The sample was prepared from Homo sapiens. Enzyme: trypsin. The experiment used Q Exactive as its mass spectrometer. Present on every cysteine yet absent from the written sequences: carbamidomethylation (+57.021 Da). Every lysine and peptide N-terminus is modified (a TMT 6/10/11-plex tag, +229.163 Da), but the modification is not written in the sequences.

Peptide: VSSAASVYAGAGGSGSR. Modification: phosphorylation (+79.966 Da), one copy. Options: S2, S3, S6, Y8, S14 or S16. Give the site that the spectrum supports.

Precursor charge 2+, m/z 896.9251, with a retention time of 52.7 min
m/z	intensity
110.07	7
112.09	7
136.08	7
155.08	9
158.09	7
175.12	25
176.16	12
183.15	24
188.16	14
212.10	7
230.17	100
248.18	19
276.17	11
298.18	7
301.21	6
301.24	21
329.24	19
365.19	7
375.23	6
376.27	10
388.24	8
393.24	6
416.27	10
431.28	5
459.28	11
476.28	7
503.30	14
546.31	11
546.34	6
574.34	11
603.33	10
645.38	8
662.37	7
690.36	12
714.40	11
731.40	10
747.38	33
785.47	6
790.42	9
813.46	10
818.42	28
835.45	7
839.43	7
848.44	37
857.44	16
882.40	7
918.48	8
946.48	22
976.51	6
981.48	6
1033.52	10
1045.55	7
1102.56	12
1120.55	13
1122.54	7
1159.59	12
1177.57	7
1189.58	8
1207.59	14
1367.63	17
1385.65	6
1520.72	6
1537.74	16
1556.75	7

Agreement with y10 at 882.40 and y11 at 981.48 is found for S6 but not for Y8. There is a fit between b3 at 503.30, b4 at 574.34 and b5 at 645.38 and S6, and none between b3 at 503.30, b4 at 574.34 and b5 at 645.38 and S3. The assignment to S6 agrees with b2 at 416.27, b3 at 503.30 and b4 at 574.34, while the assignment to S2 does not. Site: S6. Peptide: VSSAAS(+79.97)VYAGAGGSGSR.

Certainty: 99%
Peak labels: 175.12 y1 | 882.40 y10 | 981.48 y11 | 329.24 b1 | 416.27 b2 | 503.30 b3 | 574.34 b4 | 645.38 b5 | 158.09 y1-NH3 | 714.40 b6-H3PO4 | 813.46 b7-H3PO4 | 301.24 a1 | 546.34 a4 | 112.09 imm(R-NH3) | 136.08 imm(Y) | 230.17 whole tag